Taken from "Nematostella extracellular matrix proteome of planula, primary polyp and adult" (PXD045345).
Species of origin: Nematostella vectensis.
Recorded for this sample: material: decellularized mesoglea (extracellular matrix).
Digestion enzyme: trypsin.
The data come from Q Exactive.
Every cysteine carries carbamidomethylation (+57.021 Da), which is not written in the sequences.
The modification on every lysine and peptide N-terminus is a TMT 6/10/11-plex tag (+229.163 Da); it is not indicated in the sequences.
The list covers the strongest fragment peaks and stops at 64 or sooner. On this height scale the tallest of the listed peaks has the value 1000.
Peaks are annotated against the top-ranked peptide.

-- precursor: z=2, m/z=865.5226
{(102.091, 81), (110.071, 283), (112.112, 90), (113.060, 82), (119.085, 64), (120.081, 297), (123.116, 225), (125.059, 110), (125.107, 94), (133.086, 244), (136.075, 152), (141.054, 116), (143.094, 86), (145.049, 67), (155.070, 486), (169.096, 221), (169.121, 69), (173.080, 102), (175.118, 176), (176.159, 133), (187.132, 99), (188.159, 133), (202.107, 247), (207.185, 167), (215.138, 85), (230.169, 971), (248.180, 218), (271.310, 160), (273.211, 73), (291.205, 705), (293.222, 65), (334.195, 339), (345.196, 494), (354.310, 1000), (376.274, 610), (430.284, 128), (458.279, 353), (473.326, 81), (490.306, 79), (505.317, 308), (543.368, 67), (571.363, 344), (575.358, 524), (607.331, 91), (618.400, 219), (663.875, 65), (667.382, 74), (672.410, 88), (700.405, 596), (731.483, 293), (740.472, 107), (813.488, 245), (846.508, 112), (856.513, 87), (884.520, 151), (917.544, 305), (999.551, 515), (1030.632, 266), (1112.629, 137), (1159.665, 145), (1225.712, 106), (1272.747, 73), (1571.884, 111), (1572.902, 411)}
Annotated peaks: intact tag = 230.169, b1 = 345.196, y1 = 376.274, a2 = 430.284, b2 = 458.279, y2 = 505.317, a3 = 543.368, b3 = 571.363, y3 = 618.400, a4 = 672.410, b4 = 700.405, y4 = 731.483, b5 = 813.488, y5 = 846.508, precursor-H2O^2+ = 856.513, b6 = 884.520, y6 = 917.544, b7 = 999.551, y7 = 1030.632, b8 = 1112.629, y8 = 1159.665, b9 = 1225.712, y9 = 1272.747
Proposed sequence: DLLEIADILEK (confident)
Mods: only the fixed ones; Molecular formula: C73[13C]8H138N14[15N]2O24; Calculated monoisotopic mass: 1729.0279 Da; Precursor error: +1.6 ppm; Intensity explained: 45%; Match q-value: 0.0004; Protein: GrpE protein homolog (NEMVEDRAFT_v1g179966, A7RMW1); Location: 127-137; Measured neutral mass: 1729.031 Da